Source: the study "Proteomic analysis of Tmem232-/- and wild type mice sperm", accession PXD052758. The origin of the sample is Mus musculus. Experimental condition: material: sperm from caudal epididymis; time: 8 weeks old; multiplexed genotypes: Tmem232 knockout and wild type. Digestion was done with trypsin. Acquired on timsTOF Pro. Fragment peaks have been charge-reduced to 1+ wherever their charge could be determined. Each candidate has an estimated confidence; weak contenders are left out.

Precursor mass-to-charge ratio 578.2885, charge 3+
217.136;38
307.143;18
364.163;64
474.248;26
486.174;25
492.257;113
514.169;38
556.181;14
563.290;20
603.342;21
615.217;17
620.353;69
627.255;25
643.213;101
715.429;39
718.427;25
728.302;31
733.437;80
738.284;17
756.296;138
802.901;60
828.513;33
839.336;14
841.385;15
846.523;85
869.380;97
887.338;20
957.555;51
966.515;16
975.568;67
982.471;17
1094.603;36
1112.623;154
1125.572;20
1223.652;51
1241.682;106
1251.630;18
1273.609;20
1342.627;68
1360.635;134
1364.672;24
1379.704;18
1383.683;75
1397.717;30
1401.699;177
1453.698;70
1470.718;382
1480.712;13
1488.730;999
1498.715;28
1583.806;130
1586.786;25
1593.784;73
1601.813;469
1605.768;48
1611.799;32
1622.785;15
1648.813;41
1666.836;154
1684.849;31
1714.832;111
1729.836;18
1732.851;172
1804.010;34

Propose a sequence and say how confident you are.
- MLSC[+57.0215]EHELLKKGC[+57.0215]K (99%)

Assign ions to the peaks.
a(2) 217.14; y(2) 307.14; y(3) 364.16; y(4)-H2O 474.25; y(4) 492.26; internal SC[+57.0215]EH 514.17; internal C[+57.0215]EHE 556.18; y(5) 620.35; y(6) 733.44; y(7) 846.52; b(7) 887.34; y(8)-H2O 957.56; y(8) 975.57; y(9)-H2O 1094.60; y(9) 1112.62; y(10)-H2O 1223.65; y(11)-H2O 1383.68; y(11) 1401.70; y(12)-H2O 1470.72; y(12) 1488.73; y(13)-H2O 1583.81; y(13) 1601.81; p 1732.85

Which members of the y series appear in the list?
y2, y3, y4, y5, y6, y7, y8, y9, y11, y12 and y13.

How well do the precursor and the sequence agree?
Compared with the calculated m/z (578.2896), the error amounts to -1.9 ppm.

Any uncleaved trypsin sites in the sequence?
Missed cleavages: 2; C-terminal to K10 and K11.

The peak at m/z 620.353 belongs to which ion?
m/z 620.353 corresponds to y(5), i.e. the last 5 residues (KKGCK), charge 1+.